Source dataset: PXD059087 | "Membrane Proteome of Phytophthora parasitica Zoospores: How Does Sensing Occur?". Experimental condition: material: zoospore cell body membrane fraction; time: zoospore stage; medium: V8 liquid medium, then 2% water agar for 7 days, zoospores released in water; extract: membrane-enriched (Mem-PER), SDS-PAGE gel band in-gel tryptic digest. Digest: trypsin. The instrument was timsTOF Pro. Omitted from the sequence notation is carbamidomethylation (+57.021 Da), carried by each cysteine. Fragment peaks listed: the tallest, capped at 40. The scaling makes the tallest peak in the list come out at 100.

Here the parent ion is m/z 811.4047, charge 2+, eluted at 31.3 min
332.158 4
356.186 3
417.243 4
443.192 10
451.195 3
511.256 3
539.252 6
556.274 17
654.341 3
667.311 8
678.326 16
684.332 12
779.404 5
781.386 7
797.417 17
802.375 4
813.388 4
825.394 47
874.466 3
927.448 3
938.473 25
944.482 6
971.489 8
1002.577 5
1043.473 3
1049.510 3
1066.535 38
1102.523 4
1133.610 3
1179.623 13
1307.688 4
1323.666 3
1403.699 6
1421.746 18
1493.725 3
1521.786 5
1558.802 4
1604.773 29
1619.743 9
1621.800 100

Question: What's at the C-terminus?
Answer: Arginine (R)

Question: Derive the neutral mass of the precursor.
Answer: Taking the proton mass 1.00728 off the m/z and then multiplying by 2 gives 1620.795 Da.

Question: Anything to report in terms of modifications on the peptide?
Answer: Yes, it has oxidation on M10.

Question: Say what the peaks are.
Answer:
* 1621.800 = precursor
* 825.394 = y(6)
* 1066.535 = y(8)
* 938.473 = y(7)
* 1421.746 = y(11)
* 556.274 = b(5)
* 797.417 = b(7)
* 678.326 = y(5)
* 1179.623 = y(9)
* 684.332 = b(6)
* 443.192 = b(4)
* 667.311 = b(6)-NH3
* 539.252 = b(5)-NH3
* 944.482 = b(8)
* 1403.699 = y(11)-H2O
* 779.404 = b(7)-H2O
* 417.243 = y(3)
* 1307.688 = y(10)
* 927.448 = b(8)-NH3
* 654.341 = y(10)++
* 1049.510 = y(8)-NH3

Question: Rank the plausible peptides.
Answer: {"AENQLQIFNM[Oxidation]ELR": 0.99}